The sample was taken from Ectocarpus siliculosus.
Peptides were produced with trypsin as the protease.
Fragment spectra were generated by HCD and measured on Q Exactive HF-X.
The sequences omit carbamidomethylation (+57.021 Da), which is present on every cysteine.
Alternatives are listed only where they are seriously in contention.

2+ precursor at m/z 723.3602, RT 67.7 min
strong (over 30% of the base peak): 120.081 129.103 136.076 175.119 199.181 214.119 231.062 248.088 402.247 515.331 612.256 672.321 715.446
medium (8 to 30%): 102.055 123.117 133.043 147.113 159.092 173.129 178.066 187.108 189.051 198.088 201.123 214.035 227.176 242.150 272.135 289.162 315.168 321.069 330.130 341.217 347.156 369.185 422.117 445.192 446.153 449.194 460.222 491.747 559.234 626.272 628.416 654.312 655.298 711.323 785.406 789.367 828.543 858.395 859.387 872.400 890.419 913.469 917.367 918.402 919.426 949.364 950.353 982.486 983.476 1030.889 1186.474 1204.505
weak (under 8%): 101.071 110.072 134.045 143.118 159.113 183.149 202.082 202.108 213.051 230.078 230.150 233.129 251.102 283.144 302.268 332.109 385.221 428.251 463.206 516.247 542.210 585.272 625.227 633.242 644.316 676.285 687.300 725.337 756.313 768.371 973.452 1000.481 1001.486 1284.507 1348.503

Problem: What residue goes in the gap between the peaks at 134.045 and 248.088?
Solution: That is a gap of 114.043, so it matches asparagine (N) (residue mass 114.043).

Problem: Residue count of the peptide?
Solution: A total of 13 residues.

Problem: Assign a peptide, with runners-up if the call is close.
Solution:
- IINSDEIQSVVND, 99%

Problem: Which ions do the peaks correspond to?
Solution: 248.088 is y2, 231.062 is y2-NH3, 199.181 is a2, 672.321 is b6, 227.176 is b2, 347.156 is y3, 330.130 is y3-NH3, 982.486 is b9-H2O, 785.406 is b7, 102.055 is imm E, 446.153 is int(NSDE), 655.298 is b6-NH3, 341.217 is b3, 913.469 is b8, 654.312 is b6-H2O, 983.476 is b9-NH3, 445.192 is int(SDEI), 315.168 is int(INS), 101.071 is imm Q, 230.078 is y2-H2O, 134.045 is y1, 768.371 is b7-NH3, 332.109 is int(SDE), 428.251 is b4

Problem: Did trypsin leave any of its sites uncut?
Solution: No, none.

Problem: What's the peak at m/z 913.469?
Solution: The peak at m/z 913.469 is assigned to b8, which represents the first 8 residues (IINSDEIQ), charge 1+.